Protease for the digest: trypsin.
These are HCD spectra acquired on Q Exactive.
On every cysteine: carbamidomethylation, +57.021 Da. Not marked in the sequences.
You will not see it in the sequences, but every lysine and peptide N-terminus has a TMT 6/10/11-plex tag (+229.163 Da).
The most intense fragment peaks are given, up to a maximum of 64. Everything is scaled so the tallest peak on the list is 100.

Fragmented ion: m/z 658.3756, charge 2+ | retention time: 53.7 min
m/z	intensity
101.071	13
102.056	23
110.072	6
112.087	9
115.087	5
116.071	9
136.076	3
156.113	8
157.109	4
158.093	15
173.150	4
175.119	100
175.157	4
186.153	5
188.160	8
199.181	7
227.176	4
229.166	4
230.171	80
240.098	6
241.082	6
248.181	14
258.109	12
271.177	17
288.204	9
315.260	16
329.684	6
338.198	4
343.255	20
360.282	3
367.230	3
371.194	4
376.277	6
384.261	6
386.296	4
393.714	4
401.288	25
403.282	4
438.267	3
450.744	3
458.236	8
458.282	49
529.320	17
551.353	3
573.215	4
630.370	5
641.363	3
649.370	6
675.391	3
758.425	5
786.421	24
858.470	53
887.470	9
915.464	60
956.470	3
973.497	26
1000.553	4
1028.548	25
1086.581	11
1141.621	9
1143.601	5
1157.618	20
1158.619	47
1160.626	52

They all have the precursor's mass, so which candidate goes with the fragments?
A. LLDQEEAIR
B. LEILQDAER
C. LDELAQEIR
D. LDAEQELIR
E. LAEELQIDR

(D)
Per candidate, the matched b and y ions number 6 for A, 4 for B, 8 for C, 11 for D and 4 for E.

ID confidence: secure, 99%
Fragment ions:
101.071	imm(Q)
102.056	imm(E)
112.087	imm(R-NH3)
157.109	y1-H2O
158.093	y1-NH3
175.119	y1
199.181	int. LI-CO
227.176	int. LI
230.171	whole tag
240.098	int. EQ-H2O
258.109	int. EQ
271.177	y2-NH3
288.204	y2
315.260	a1
343.255	b1
371.194	int. QEL
384.261	y3-NH3
401.288	y3
458.282	b2
529.320	b3
641.363	y5-NH3
649.370	p-H2O^2
758.425	a5
786.421	b5
858.470	y7
887.470	a6
915.464	b6
956.470	y8-NH3
973.497	y8
1000.553	a7
1028.548	b7